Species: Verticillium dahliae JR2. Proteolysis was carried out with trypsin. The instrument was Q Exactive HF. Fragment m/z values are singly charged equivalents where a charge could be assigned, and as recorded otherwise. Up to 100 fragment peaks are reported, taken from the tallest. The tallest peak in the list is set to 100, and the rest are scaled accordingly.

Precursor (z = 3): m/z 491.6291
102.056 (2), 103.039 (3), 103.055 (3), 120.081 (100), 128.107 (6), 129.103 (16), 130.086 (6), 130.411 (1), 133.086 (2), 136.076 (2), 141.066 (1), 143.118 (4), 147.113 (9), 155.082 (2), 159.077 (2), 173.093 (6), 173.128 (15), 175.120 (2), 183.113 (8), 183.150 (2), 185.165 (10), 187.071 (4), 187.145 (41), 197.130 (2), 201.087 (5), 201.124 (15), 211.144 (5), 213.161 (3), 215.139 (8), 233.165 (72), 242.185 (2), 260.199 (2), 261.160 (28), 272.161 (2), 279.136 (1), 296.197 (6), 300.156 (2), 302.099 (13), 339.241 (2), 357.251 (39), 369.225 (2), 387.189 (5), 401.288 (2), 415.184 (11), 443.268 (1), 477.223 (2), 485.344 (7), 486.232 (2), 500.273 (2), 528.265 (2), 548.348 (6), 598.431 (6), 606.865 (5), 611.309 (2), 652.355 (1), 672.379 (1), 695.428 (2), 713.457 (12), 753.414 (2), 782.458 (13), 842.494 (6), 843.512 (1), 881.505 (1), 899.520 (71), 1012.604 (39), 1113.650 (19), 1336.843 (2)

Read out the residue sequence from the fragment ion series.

The precursor ion at m/z 491.6291 carries charge 3+, so its neutral mass is 1471.865 Da.

y ladder, starting at 19.018 for water plus a proton, read from the C-terminus:
y1 147.113: +128.095 = K
y2 260.199: +113.086 = L/I
y3 357.251: +97.052 = P
y4 485.344: +128.093 = K
y5 598.431: +113.087 = L/I
y6 713.457: +115.026 = D
y7 842.494: +129.037 = E
y8 899.520: +57.026 = G
y9 1012.604: +113.084 = L/I
y10 1113.650: +101.046 = T
Gap between the last y ion and the whole peptide (MH+): 359.22 = a gap that this step does not resolve

These singly charged ions give only part of the sequence: [gap 359.22]TLGEDLKPLK. Each L may be isoleucine.

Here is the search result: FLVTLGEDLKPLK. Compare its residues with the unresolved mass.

359.22 Da is FLV, whose residues add up to 359.221.
Whole peptide: calculated 1471.865 Da, measured 1471.865.

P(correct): 0.99
Labelled peaks: 102.056 -> imm(E), 120.081 -> imm(F), 129.103 -> y1-H2O, 130.086 -> y1-NH3, 147.113 -> y1, 159.077 -> int GE-CO, 173.128 -> int VT-CO, 183.113 -> int VT-H2O, 183.150 -> int PL-CO, 185.165 -> int LV-CO, 187.071 -> int GE, 187.145 -> int TL-CO, 197.130 -> int TL-H2O, 201.124 -> int VT, 211.144 -> int PL, 213.161 -> int LV, 215.139 -> int TL, 233.165 -> a2, 242.185 -> y2-H2O, 260.199 -> y2, 261.160 -> b2, 272.161 -> int TLG, 300.156 -> int LGE, 302.099 -> int GED, 339.241 -> y3-H2O, 357.251 -> y3, 415.184 -> int LGED, 443.268 -> b4-H2O, 485.344 -> y4, 598.431 -> y5, 606.865 -> y11++, 713.457 -> y6, 842.494 -> y7, 881.505 -> y8-H2O, 899.520 -> y8, 1012.604 -> y9, 1113.650 -> y10